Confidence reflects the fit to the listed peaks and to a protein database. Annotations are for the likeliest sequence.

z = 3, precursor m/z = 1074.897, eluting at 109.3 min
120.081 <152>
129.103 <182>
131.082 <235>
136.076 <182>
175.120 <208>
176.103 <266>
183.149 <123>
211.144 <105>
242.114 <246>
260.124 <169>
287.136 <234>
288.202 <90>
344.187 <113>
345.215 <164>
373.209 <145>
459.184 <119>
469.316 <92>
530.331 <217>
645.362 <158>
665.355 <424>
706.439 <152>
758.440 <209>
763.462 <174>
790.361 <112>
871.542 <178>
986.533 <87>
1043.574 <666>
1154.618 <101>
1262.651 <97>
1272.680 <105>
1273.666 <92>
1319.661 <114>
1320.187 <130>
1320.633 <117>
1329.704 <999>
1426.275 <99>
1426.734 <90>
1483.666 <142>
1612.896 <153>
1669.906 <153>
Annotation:
m/z 175.12: y1 +R
m/z 288.20: y2 +L
m/z 763.46: y6
m/z 1669.91: y14
m/z 1319.66: y24^2+
m/z 260.12: b3 +TTG
m/z 373.21: b4 +I
m/z 242.11: b3-18
m/z 345.22: a4
m/z 136.08: imm(Y)
Candidate: TTGIVLDSGDGVTHTVPIYEGYALPH[Carbamidomethyl]AILR
Assignment confidence: 15%
Could also be: TTGIVLDSGDGVTHTVPIYE[Carbamidomethyl]GYALPHAILR 5%; TTGIVLDSGDGVTH[Carbamidomethyl]TVPIYEGYALPHAILR 5%
Precursor neutral mass: 3221.669 Da

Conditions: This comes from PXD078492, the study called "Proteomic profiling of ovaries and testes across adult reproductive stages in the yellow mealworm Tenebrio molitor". The sample derives from Tenebrio molitor. Sample conditions: material: ovary; time: 1 days post-eclosion. Digestion protease: trypsin. Note that the data were acquired on Q Exactive HF with HCD fragmentation.